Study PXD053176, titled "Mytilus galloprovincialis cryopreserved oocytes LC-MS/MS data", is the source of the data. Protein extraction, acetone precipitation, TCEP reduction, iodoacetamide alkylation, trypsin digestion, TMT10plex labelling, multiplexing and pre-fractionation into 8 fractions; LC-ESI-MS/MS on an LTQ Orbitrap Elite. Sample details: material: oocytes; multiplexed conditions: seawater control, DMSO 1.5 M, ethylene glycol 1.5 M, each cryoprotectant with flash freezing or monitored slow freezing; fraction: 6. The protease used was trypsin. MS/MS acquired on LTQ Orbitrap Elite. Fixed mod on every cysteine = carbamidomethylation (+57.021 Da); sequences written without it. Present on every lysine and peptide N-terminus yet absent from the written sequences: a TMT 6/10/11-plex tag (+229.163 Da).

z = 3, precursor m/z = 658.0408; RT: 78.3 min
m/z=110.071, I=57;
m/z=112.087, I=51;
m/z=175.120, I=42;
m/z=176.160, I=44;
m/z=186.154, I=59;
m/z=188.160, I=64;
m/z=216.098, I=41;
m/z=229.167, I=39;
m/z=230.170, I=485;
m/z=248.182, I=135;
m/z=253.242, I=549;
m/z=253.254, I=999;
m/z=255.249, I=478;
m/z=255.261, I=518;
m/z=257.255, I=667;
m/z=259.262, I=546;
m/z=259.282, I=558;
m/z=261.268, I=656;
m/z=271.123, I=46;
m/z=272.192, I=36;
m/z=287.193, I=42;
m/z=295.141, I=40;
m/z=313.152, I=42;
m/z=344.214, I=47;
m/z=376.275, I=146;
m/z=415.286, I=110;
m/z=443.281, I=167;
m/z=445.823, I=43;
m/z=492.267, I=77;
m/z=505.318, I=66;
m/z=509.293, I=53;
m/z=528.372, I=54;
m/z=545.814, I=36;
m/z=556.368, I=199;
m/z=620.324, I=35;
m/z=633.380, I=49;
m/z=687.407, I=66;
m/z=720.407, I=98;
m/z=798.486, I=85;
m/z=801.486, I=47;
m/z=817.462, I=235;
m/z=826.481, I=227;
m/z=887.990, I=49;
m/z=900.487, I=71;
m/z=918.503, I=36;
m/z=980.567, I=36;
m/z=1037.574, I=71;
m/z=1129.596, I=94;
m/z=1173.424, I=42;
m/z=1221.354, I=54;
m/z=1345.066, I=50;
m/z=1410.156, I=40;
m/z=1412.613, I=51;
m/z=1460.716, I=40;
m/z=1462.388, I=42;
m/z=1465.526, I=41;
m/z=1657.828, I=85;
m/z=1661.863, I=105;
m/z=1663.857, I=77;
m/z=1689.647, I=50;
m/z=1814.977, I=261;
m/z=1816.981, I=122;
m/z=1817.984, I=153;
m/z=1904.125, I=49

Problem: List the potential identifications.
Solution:
1. GGVLMRPGGTPSQEK 99%

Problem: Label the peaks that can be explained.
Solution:
112.087 → R-NH3 immonium
230.170 → intact tag
287.193 → b(1)
344.214 → b(2)
376.275 → y(1)
415.286 → a(3)
443.281 → b(3)
505.318 → y(2)
528.372 → a(4)
556.368 → b(4)
633.380 → y(3)
687.407 → b(5)
720.407 → y(4)
817.462 → y(5)
826.481 → b(6)-NH3
900.487 → y(6)-H2O
918.503 → y(6)
980.567 → b(8)-NH3
1037.574 → b(9)-NH3
1129.596 → y(9)